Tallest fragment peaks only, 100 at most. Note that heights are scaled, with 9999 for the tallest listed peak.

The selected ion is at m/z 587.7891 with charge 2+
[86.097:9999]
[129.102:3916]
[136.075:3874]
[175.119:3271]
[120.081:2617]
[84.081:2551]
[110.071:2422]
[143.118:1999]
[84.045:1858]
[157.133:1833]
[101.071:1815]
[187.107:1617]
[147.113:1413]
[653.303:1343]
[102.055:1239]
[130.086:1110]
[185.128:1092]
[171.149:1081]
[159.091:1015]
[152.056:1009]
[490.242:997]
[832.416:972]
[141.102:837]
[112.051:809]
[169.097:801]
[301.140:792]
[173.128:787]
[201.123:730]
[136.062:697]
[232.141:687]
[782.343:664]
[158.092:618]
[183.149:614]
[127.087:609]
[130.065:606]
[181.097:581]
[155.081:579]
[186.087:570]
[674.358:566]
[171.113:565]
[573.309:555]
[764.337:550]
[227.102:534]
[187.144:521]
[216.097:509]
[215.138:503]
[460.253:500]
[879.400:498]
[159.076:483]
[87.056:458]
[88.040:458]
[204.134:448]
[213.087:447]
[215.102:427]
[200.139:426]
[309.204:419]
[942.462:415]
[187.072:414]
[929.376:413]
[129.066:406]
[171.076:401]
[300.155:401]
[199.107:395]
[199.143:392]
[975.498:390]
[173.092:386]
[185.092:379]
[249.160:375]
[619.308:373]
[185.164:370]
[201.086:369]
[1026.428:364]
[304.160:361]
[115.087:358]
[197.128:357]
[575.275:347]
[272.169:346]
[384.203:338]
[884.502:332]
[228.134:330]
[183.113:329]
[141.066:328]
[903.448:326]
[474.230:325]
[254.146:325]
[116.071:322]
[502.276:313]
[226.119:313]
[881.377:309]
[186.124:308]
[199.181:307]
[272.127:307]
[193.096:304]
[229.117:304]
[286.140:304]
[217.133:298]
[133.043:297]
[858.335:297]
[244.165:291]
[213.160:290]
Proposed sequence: DVQGSLDLDGR - 98%
Mods: none; Formula: C47H79N15O20; Calculated mass: 1173.5626 Da; Bonds covered: 6 of 10; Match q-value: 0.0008; Precursor neutral mass: 1173.564 Da; Residues whose order the peaks leave open: D1-V2, G4-L6, L8-D9
Explained peaks:
84.05 → imm Q-NH3
86.10 → imm L/I
88.04 → a1
101.07 → imm Q
158.09 → y1-NH3
175.12 → y1
187.11 → a2
215.10 → b2
232.14 → y2
286.14 → internal LDG
460.25 → y4
575.28 → y5
832.42 → y8
942.46 → y9-H2O

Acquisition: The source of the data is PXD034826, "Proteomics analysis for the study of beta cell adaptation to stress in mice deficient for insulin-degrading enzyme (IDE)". Sample: Mus musculus. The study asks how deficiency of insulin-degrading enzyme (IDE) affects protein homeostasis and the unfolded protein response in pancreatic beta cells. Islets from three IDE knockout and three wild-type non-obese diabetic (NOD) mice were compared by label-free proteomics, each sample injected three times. The sample: strain: NOD; material: pancreatic islets. Proteolysis was carried out with trypsin. Spectrometer: timsTOF. Charge deconvolution was applied to those fragments whose charge was readable.